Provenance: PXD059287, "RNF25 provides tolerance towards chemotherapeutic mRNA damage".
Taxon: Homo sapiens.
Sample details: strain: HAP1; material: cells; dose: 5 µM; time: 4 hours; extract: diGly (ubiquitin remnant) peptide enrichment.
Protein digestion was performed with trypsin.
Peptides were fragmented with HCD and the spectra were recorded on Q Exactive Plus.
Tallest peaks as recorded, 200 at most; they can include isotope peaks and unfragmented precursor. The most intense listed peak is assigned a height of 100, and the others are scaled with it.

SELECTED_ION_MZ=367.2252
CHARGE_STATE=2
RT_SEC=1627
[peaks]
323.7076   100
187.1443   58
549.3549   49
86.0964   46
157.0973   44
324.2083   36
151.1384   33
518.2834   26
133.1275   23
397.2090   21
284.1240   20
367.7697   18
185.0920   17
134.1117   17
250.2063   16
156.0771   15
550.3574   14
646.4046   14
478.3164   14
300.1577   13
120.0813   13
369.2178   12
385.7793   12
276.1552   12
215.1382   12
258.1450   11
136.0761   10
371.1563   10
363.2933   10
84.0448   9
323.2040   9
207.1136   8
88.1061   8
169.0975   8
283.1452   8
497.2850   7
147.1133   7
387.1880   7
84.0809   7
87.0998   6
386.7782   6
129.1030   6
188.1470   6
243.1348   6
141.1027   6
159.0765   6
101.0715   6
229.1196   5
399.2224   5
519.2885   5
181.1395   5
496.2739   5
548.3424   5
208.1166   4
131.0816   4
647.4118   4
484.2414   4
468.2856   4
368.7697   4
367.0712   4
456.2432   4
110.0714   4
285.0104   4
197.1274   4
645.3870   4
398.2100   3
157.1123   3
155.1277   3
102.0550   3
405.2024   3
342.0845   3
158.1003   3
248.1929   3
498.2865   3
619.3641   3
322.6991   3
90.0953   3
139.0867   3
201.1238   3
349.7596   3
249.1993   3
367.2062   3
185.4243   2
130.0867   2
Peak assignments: 151.1384 is y1+, 250.2063 is y2+, 363.2933 is y3+, 478.3164 is y4+, 549.3549 is y5+, 646.4046 is y6+, 323.7076 is y6++, 185.0920 is b2+, 371.1563 is b4+, 484.2414 is b5+, 133.1275 is y1-H2O+, 134.1117 is y1-NH3+, 157.0973 is a2+, 456.2432 is a5+, 141.1027 is int PA-CO, 169.0975 is int PA, 201.1238 is int DI-CO, 229.1196 is int DI, 284.1240 is int PAD, 300.1577 is int ADI, 397.2090 is int PADI, 399.2224 is int ADIV, 496.2739 is int PADIV, 86.0964 is imm L/I, 87.0998 is imm L/I isotope, 158.1003 is a2+ isotope, 324.2083 is y6++ isotope, 398.2100 is int PADI isotope, 550.3574 is y5+ isotope, 647.4118 is y6+ isotope
Hits:
- SPADIVK[Label:2H(4)] [0.99]
PTMs: a SILAC label on K7 | Calculated mass: 732.4320 Da | Error: +5.3 ppm | Observed mass: 732.436 Da | Residues the ladder does not order: none